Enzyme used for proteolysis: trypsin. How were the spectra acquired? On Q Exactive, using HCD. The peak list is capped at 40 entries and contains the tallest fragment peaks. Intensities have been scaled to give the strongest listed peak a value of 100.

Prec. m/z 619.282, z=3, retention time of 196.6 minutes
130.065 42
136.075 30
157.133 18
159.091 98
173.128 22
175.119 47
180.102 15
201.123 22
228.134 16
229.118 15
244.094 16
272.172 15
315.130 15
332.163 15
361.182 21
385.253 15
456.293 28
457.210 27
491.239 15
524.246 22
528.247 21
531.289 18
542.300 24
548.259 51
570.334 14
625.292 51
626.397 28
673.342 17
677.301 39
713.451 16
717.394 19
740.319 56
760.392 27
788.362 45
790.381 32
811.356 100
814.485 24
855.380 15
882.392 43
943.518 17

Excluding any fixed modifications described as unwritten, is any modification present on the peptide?
Yes, it is modified: oxidation on M2.

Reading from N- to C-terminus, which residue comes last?
It is arginine (R).

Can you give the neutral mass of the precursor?
1854.824 Da, the result of (m/z minus 1.00728) times 3.

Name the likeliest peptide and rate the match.
1) LM(ox)APLMDWAADTYGER, 98%

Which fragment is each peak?
136.075 Imm-Y, 159.091 Imm-W, 175.119 y1, 332.163 b3, 361.182 y3, 457.210 internal PLMD, 524.246 y4, 542.300 b5, 625.292 y5, 673.342 b6, 740.319 y6, 788.362 b7, 811.356 y7, 882.392 y8

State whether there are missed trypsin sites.
No, none.

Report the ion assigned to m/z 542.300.
The ion at m/z 542.300 is b5, corresponding to the first 5 residues (LMAPL), charge 1+.

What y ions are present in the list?
y1, y3, y4, y5, y6, y7 and y8.